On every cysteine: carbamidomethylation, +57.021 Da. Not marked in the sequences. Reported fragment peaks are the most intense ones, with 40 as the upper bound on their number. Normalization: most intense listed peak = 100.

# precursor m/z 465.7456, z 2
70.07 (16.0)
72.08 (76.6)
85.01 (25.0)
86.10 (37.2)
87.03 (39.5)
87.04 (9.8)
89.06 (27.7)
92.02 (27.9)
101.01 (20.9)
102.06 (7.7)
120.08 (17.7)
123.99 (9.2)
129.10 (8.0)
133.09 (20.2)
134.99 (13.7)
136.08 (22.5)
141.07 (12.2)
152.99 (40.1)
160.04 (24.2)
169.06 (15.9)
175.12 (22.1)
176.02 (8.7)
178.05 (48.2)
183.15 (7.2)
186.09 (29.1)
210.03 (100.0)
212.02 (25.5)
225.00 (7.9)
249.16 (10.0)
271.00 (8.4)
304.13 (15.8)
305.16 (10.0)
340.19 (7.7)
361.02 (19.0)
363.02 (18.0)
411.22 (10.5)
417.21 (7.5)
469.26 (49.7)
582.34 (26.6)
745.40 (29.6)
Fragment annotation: 175.12 y1; 469.26 y3; 582.34 y4; 745.40 y5; 186.09 b2; 305.16 y2-NH3; 169.06 b2-NH3; 86.10 imm L/I; 120.08 imm F; 136.08 imm Y
Rank 1: ANYIFFR [95%]
Elemental formula: C46H63N11O10; Error: +0.8 ppm; Cleavages seen: 4 of 6; From protein: Serpin A12 (SERPINA12, Q8IW75); Position in protein: 205-211; Protein's organism: Homo sapiens; Precursor neutral mass: 929.477 Da; Cleavage: one end was not made by the enzyme; Stretches of unproven order: A1-N2

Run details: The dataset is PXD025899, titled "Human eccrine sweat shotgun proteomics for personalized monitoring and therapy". In terms of species, the sample is from Homo sapiens. Sample conditions: material: eccrine sweat; clinical group: healthy. The proteins underwent trypsin digestion. Instrument for these spectra: Q Exactive Plus. The peak lists were processed by MaxQuant, which moves fragments of known charge to their 1+ m/z.